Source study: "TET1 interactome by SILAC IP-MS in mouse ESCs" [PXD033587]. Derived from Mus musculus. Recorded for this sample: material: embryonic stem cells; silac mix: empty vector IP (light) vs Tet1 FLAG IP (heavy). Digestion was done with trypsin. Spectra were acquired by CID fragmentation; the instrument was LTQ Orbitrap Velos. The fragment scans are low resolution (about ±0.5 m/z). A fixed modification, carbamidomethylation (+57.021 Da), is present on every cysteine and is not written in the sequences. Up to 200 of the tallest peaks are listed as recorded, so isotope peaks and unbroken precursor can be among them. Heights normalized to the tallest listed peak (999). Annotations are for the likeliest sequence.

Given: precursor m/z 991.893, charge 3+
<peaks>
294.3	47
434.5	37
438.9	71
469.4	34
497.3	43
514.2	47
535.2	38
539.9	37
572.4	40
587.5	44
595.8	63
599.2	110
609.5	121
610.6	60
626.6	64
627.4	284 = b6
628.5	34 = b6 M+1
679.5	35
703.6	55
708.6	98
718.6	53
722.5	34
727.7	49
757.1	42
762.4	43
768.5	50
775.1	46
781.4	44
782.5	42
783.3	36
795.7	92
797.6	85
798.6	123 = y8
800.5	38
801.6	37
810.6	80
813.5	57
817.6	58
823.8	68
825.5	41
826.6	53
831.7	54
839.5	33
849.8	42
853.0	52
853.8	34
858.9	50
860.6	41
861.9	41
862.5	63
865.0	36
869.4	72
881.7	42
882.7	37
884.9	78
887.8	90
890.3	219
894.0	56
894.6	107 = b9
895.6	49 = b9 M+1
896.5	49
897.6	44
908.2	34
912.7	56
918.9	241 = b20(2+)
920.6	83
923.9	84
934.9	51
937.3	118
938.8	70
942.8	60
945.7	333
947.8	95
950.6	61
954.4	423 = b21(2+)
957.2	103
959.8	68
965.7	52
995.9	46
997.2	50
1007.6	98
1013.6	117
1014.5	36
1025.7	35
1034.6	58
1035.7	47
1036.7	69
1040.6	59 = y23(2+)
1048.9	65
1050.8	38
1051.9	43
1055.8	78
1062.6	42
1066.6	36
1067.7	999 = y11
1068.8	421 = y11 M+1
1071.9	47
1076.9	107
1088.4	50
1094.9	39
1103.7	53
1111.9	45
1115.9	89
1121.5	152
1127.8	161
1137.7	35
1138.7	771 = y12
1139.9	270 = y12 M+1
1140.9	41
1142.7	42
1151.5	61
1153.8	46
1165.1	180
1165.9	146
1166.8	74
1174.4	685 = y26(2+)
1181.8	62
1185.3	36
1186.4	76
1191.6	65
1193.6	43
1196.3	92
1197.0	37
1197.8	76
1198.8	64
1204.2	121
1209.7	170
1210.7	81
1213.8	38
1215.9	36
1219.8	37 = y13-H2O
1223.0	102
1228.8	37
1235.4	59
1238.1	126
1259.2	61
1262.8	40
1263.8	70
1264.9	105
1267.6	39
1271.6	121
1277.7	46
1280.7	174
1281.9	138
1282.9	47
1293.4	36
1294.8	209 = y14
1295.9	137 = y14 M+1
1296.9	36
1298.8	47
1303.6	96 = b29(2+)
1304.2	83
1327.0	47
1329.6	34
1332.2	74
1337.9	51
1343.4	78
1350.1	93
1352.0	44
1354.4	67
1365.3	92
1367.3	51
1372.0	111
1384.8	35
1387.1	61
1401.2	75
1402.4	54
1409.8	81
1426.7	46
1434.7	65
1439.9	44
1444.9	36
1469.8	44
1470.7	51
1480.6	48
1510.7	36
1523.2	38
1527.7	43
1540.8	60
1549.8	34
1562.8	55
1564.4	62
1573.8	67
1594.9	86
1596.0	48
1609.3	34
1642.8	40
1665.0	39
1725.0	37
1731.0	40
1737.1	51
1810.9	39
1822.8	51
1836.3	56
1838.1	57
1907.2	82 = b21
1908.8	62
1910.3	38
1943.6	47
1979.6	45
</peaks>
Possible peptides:
1. TVLEALPVATPGASAETAGVAPTASTAVATIK(+8), 0.90
PTMs: a heavy SILAC label on K32
Formula: C124[13C]6H221N31[15N]2O45
Calculated mass: 2972.6161 Da
Explained intensity: 30%
Precursor neutral mass: 2972.657 Da
Residues the ladder does not order: T1-L6, P7-A9, T10-A18, G19-V20, P22-A24, S25-A29, T30-K32